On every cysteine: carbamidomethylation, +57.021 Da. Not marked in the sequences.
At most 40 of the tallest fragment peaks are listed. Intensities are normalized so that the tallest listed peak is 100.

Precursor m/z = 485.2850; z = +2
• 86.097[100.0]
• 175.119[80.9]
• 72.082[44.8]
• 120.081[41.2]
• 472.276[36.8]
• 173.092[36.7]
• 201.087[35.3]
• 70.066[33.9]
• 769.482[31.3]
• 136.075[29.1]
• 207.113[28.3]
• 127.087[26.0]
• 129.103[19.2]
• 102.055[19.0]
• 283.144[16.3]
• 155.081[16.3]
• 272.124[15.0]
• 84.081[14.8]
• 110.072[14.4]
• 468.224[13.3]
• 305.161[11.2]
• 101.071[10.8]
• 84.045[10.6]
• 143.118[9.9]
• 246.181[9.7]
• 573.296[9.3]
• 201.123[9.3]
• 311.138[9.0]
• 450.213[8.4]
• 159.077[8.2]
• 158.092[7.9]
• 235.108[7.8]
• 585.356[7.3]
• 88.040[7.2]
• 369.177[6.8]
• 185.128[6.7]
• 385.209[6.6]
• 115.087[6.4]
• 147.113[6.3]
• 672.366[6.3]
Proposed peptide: AEALLPEVK (99%)
Modified residues: none; Chemical formula: C44H76N10O14; Monoisotopic mass: 968.5542 Da; Precursor mass error: +1.2 ppm; Matched intensity: 53%
Peak identities: P immonium 70.07; V immonium 72.08; E-H2O immonium 84.05; K-NH3 immonium 84.08; L/I immonium 86.10; E immonium 102.06; y1-H2O 129.10; y1 147.11; a2 173.09; int(AL) 185.13; b2 201.09; y2 246.18; b3 272.12; b4 385.21; y4 472.28; y5 585.36; y7 769.48

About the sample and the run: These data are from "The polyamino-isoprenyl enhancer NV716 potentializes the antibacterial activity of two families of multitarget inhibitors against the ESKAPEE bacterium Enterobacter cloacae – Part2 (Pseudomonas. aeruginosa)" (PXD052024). This one is from Pseudomonas aeruginosa BWHPSA046. Recorded for this sample: strain: PAO1; material: total cell lysate; extract: streptavidin enrichment of desthiobiotin-clicked proteins. The proteins underwent trypsin digestion. For these measurements the instrument was Q Exactive Plus. The software merged each recognised isotope cluster into one peak at charge 1.